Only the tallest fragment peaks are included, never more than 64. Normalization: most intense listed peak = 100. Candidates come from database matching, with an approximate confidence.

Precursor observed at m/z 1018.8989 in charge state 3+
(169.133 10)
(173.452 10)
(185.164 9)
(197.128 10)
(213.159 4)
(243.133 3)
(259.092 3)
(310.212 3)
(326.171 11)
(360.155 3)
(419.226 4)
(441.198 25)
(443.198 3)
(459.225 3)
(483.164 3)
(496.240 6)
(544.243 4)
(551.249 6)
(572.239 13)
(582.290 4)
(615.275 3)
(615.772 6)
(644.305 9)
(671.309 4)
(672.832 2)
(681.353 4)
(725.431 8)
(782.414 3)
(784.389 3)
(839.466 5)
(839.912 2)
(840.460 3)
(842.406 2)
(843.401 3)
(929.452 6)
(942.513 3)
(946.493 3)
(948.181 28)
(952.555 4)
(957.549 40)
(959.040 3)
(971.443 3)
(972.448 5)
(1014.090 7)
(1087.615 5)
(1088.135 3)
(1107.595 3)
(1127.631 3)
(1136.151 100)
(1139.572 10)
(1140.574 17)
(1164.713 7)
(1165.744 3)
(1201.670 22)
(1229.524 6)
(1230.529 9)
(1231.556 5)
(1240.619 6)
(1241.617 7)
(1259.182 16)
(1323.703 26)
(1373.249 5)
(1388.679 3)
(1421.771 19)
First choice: VLPVEDMPFLPNGRPLDIVLNPLGVPSR
Confidence: fairly confident
Modified residues: none; Formula: C140H228N36O38S; Intensity explained: 67%; Bond coverage: 13 of 27; Observed mass: 3053.675 Da
Assignments:
169.133,int PV-CO
185.164,a2
197.128,int PV
213.159,b2
310.212,b3
326.171,int PVE
441.198,int PVED
572.239,int PVEDM
725.431,y7
784.389,b7
839.466,y8
948.181,y26³⁺
952.555,y9
957.549,y18²⁺
1014.090,y19²⁺
1087.615,y20²⁺
1127.631,y21-NH3²⁺
1136.151,y21²⁺
1164.713,y11
1201.670,y22²⁺
1259.182,y23²⁺
1323.703,y24²⁺
1373.249,y25²⁺
1421.771,y26²⁺

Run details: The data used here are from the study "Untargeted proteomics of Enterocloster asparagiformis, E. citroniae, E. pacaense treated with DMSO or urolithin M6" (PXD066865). Study of urolithin metabolism by gut Enterocloster species. Cultures of E. asparagiformis, E. citroniae and E. pacaense were treated with urolithin M6 or DMSO vehicle, and untargeted proteomics was used to find proteins induced by the urolithin, leading to a 10-hydroxy urolithin dehydroxylase operon (uxd). Experimental condition: material: cell lysate; treatment: vehicle (DMSO); time: 4 h. Protease: trypsin. Measurements were performed with Orbitrap Fusion as the instrument.